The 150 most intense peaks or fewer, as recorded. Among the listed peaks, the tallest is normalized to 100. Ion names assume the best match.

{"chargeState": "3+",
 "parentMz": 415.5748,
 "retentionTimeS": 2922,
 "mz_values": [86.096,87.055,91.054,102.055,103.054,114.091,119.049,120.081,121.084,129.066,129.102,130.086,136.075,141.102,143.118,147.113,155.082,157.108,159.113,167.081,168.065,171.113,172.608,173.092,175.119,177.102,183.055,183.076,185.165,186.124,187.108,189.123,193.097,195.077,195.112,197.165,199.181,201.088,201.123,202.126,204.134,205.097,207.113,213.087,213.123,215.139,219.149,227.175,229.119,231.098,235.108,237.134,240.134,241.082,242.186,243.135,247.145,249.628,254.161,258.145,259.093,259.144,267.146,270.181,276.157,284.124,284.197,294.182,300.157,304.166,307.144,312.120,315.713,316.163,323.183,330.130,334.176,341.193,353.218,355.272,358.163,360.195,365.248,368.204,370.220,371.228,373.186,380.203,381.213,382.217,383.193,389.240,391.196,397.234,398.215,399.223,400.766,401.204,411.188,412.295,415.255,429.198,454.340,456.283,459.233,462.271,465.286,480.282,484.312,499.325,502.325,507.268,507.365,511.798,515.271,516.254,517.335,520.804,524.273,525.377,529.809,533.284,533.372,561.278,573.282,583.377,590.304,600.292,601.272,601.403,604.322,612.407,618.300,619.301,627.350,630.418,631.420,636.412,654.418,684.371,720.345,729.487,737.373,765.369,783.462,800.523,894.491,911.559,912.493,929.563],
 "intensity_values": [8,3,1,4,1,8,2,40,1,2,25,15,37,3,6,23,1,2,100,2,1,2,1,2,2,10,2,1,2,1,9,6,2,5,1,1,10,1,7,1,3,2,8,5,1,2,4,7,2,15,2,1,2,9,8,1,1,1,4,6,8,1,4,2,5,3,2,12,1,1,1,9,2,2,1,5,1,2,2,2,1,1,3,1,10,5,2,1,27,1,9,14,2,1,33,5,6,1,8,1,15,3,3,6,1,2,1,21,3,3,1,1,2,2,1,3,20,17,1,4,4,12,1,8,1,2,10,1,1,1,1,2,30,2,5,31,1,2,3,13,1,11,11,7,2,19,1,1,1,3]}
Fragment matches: 147.11 (y1) | 276.16 (y2) | 389.24 (y3) | 517.34 (y4) | 630.42 (y5) | 315.71 (y5++) | 729.49 (y6) | 365.25 (y6++) | 800.52 (y7) | 400.77 (y7++) | 929.56 (y8) | 465.29 (y8++) | 529.81 (y9++) | 187.11 (b2) | 129.10 (y1-H2O) | 130.09 (y1-NH3) | 258.15 (y2-H2O) | 371.23 (y3-H2O) | 499.33 (y4-H2O) | 612.41 (y5-H2O) | 911.56 (y8-H2O) | 456.28 (y8-H2O++) | 520.80 (y9-H2O++) | 159.11 (a2) | 284.20 (internal AVI) | 300.16 (internal EAV) | 312.12 (internal EEA-H2O) | 330.13 (internal EEA) | 355.27 (internal IKL) | 358.16 (internal VEE) | 412.30 (internal AVIK) | 429.20 (internal VEEA) | 454.34 (internal VIKL) | 484.31 (internal IKLE) | 86.10 (immonium L/I) | 102.06 (immonium E) | 631.42 (y5 iso1)
Best candidate: SVEEAVIKLEK (confidence 99%)
Elemental formula: C55H97N13O19
Matched intensity: 40%
Bonds covered: 9 of 10
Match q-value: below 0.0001
Organism: Pisum sativum
Likely co-fragmented peptide: RPSGYGFVSFK (3+, m/z 415.55): 254.16 (b2) | 294.18 (y2) | 341.19 (b3) | 381.21 (y3) | 398.22 (b4) | 480.28 (y4) | 561.28 (b5) | 618.30 (b6) | 627.35 (y5) | 684.37 (y6) | 765.37 (b7)

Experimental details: The material is from Lathyrus oleraceus. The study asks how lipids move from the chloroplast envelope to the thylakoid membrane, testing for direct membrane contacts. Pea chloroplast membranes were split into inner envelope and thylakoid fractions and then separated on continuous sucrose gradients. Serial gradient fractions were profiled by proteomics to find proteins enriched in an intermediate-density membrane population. Recorded for this sample: material: chloroplast membrane fraction; extract: sucrose gradient membrane fraction, in-gel tryptic digest. Digest: trypsin. The mass spectrometer used for acquisition was Orbitrap Eclipse.